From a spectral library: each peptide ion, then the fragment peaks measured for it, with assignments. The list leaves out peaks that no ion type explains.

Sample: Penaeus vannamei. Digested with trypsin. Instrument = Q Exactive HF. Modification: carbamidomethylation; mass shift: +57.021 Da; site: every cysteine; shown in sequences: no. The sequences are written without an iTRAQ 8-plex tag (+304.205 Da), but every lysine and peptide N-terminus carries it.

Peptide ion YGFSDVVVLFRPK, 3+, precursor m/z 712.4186
136.076	947	Imm-Y
451.314	999	y1
468.274	544	b1
532.345	204	y6^2
548.370	578	y2
631.417	248	y8^2
834.495	276	y12^2
874.420	424	b5
964.625	357	y5
1063.695	363	y6
ID confidence: very strong, 99%

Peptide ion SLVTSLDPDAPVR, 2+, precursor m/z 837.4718
175.119	457	y1
392.242	208	b1
442.277	999	y4
505.327	224	b2
604.398	211	b3
654.356	913	y6
1020.589	273	b7
ID confidence: very strong, 99%

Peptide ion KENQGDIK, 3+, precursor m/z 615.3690
369.257	450	b1^2
433.780	354	b2^2
451.315	722	y1
490.801	216	b3^2
554.831	326	b4^2
564.404	519	y2
609.367	271	prec-18^3
609.696	507	prec-17^3
640.854	999	b6^2
736.451	265	y4
ID confidence: very strong, 99%